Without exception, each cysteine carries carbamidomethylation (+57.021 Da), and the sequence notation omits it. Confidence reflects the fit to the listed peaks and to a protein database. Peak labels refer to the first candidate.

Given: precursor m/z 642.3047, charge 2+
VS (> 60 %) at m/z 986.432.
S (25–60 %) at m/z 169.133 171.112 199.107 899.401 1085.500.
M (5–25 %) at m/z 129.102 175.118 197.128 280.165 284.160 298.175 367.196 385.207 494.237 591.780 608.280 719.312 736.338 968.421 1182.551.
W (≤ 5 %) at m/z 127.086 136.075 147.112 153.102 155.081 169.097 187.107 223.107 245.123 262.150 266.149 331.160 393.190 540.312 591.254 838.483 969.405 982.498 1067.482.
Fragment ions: 136.075 -> immonium Y, 169.097 -> internal-VS-18, 169.133 -> internal-PV-28, 171.112 -> a2, 175.118 -> y1, 187.107 -> internal-VS, 197.128 -> internal-PV, 199.107 -> b2, 245.123 -> y2-17, 262.150 -> y2, 266.149 -> internal-PVS-18, 280.165 -> b3-18, 284.160 -> internal-PVS, 298.175 -> b3, 367.196 -> b4-18, 385.207 -> b4, 393.190 -> y3, 494.237 -> y4, 591.254 -> y5-17, 591.780 -> y10^2+, 608.280 -> y5, 719.312 -> y6-17, 736.338 -> y6, 899.401 -> y7, 968.421 -> y8-18, 969.405 -> y8-17, 986.432 -> y8, 1067.482 -> y9-18, 1085.500 -> y9, 1182.551 -> y10
Best candidate: TPVSYQNTMSR
Probability: 99%
Calculated monoisotopic mass: 1282.5976 Da
Error: -2.1 ppm
Share of listed intensity explained: 92%
Bond coverage: 10 of 10
Protein: Nuclear receptor corepressor 1 (NCOR1, O75376)
Taxon: Homo sapiens
Order not fixed by the main ion series: none

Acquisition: Organism of origin: Homo sapiens. Sample conditions: clinical group: histologically normal; time: adult; material: CD8+ T cells; extract: basic reversed-phase peptide fractionation; method: basic reversed-phase fractionation, LTQ Orbitrap Elite; fraction: 24. Proteins were proteolysed with trypsin. Precursor fragmentation: HCD.